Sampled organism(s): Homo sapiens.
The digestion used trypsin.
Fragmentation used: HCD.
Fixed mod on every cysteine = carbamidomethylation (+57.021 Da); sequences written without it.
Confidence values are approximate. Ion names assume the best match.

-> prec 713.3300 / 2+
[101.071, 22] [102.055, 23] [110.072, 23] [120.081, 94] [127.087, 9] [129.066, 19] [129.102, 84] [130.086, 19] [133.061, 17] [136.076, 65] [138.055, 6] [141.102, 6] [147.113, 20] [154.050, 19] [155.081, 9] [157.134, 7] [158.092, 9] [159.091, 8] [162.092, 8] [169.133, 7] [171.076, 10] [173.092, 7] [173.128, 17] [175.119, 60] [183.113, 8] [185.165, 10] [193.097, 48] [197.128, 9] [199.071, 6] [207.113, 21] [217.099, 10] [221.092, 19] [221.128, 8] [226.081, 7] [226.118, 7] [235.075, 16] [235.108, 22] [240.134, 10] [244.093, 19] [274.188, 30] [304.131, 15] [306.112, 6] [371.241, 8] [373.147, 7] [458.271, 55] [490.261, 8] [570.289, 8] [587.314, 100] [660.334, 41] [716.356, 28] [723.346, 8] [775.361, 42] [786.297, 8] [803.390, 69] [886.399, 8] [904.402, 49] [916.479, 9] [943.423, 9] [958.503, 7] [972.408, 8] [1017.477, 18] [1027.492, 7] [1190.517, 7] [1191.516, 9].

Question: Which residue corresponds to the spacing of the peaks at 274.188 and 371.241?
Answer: The residue mass of proline (P) is 97.053, which matches the gap of 97.053.

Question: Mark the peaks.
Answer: 175.12 = y1, 274.19 = y2, 371.24 = y3, 458.27 = y4, 660.33 = y6, 775.36 = y7, 904.40 = y8, 1017.48 = y9, 235.11 = b2, 158.09 = y1-NH3, 886.40 = y8-H2O, 217.10 = b2-H2O, 304.13 = b3-H2O, 207.11 = a2, 102.06 = imm. E, 120.08 = imm. F

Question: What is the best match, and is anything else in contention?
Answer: FSSSIEN(+0.98)SDSPVR (confidence 99%)

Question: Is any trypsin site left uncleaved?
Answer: The peptide contains none.

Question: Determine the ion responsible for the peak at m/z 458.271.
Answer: m/z 458.271 represents y4, namely the last 4 residues (SPVR), charge 1+.

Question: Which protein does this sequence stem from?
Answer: Supervillin (SVIL, O95425), residues 911 to 923.

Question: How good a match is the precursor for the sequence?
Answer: Against the calculated m/z of 713.3283, the error is +2.4 ppm.